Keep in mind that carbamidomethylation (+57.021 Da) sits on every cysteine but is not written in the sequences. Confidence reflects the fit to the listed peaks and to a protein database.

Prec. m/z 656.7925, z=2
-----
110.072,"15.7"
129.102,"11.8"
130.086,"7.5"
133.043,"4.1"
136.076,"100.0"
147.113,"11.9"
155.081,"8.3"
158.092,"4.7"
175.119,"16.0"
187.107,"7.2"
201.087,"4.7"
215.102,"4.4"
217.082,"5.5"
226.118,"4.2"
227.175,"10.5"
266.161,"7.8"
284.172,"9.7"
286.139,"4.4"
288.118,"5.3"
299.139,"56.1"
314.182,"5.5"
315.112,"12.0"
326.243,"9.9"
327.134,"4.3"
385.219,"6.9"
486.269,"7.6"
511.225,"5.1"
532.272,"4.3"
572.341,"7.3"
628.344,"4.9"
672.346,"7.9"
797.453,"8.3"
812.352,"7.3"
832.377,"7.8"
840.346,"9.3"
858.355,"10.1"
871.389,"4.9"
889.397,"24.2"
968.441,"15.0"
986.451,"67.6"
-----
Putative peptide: YYPGCWTTHK
Reliability: 0.99
Modifications: only the fixed ones | Precursor mass error: -0.1 ppm | Intensity explained: 74% | Bonds covered: 8 of 9
Explained peaks:
m/z 147.113: y1
m/z 284.172: y2
m/z 385.219: y3
m/z 486.269: y4
m/z 672.346: y5
m/z 832.377: y6
m/z 889.397: y7
m/z 986.451: y8
m/z 327.134: b2
m/z 129.102: y1-H2O
m/z 130.086: y1-NH3
m/z 266.161: y2-H2O
m/z 871.389: y7-H2O
m/z 968.441: y8-H2O
m/z 299.139: a2
m/z 155.081: int. PG
m/z 315.112: int. PGC
m/z 110.072: imm. H
m/z 133.043: imm. C(cam)
m/z 136.076: imm. Y

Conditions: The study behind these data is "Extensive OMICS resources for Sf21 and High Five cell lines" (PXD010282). The study covers Spodoptera frugiperda and Trichoplusia ni. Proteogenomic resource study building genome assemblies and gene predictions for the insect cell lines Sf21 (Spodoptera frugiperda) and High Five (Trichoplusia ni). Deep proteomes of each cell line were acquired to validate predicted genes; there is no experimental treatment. Experimental condition: strain: Sf21; material: cells; extract: tryptic peptides, high pH reversed-phase prefractionated; method: MaxQuant Andromeda peak list, HCD FTMS. Proteolysis was carried out with trypsin. Multiply charged fragments may be listed at their singly charged m/z, since the data were charge-deconvoluted.